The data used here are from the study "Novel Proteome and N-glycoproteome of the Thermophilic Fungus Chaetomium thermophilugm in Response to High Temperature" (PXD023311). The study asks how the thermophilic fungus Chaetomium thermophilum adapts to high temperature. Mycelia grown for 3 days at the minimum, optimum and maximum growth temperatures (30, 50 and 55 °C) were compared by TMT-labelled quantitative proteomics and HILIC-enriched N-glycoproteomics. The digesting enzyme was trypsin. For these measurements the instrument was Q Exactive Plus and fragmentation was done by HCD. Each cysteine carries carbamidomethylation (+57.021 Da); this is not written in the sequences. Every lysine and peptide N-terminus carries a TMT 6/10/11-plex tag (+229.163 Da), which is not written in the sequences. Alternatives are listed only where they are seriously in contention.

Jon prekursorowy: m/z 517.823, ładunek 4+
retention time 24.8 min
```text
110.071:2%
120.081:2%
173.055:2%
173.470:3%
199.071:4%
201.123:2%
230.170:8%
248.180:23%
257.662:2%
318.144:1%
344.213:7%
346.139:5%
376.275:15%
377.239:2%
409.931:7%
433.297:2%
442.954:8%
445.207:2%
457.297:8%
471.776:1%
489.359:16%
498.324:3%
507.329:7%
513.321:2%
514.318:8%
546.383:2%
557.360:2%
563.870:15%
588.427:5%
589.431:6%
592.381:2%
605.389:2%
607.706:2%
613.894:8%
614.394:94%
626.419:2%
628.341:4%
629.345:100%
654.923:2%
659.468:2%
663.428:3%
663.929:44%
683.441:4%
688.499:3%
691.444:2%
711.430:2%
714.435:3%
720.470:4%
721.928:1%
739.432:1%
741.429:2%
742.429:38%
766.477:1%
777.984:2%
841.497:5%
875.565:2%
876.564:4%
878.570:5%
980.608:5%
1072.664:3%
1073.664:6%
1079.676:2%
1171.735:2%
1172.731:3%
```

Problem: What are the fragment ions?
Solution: 120.081 -> F immonium; 230.170 -> cleaved tag; 344.213 -> b1; 376.275 -> y1; 409.931 -> y6+++; 442.954 -> y7+++; 489.359 -> y2; 513.321 -> prec-H2O++++; 514.318 -> b3; 614.394 -> y6++; 629.345 -> b4; 663.929 -> y7++; 714.435 -> a5; 720.470 -> y8++; 739.432 -> internal AYFK; 742.429 -> b5; 777.984 -> y9++; 841.497 -> b6

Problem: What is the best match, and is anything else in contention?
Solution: NGIDLVAYFKLK, near certain, 99%

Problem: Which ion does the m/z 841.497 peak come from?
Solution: Peak at m/z 841.497, assigned b6: the first 6 residues (NGIDLV), charge 1+.

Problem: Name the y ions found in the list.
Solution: y1, y2, y6, y7, y8 and y9.

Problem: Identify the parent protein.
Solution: FUN14 family protein (CTHT_0022470, G0S4D9, Chaetomium thermophilum), residues 127 to 138.